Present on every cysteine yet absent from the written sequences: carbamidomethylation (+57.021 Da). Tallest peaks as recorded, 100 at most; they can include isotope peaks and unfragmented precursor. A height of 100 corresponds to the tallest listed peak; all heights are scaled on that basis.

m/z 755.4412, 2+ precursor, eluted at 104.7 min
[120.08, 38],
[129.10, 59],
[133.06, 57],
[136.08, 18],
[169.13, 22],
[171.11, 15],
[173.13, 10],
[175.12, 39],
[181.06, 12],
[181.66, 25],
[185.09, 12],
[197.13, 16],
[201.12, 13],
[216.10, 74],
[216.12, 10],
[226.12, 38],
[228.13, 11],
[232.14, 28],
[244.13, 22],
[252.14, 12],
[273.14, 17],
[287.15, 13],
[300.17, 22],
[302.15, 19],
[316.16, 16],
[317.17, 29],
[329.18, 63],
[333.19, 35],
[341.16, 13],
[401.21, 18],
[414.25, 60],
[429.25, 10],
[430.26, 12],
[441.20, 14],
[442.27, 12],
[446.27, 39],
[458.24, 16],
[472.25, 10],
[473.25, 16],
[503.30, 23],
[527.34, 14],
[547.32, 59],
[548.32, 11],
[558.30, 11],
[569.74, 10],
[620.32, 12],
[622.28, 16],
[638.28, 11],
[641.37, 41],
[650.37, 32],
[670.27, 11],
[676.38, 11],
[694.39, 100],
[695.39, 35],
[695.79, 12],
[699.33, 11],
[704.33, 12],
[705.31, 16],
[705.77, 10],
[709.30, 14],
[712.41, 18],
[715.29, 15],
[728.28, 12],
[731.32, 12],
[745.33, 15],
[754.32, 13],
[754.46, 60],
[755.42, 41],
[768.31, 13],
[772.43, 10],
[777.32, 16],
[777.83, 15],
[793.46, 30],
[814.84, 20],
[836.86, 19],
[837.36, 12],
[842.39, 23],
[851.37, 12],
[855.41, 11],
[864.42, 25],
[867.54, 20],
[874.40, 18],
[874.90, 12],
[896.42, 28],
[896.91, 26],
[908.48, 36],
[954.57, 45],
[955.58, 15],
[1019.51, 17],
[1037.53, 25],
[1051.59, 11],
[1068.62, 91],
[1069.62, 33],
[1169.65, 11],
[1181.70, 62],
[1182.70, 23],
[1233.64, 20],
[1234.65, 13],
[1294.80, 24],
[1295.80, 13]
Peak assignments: 175.12 y1 +R; 414.25 y4 +PAA; 641.37 y6 +NL; 867.54 y8 +LL; 954.57 y9 +S; 1068.62 y10 +N; 1181.70 y11 +L; 216.10 b2 +SQ; 329.18 b3 +L; 442.27 b4 +L; 300.17 y3-17; 1051.59 y10-17; 955.58 y9 isotope; 1069.62 y10 isotope; 1182.70 y11 isotope
Peptide: SQLLNSLLNLPAAR
Estimated probability: 99%
Modifications: none | Theoretical neutral mass: 1508.8675 Da | Error: +0.2 ppm | Share of listed intensity explained: 26% | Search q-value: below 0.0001 | Protein's organism: Mycobacterium tuberculosis | Precursor neutral mass: 1508.868 Da | Residues the ladder does not order: S1-Q2, N9-L10, P11-A13

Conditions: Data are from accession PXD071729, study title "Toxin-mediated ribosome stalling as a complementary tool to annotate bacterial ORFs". Sample species: Mycobacterium tuberculosis H37Rv. Cleaved with trypsin. These spectra were measured on Orbitrap Eclipse.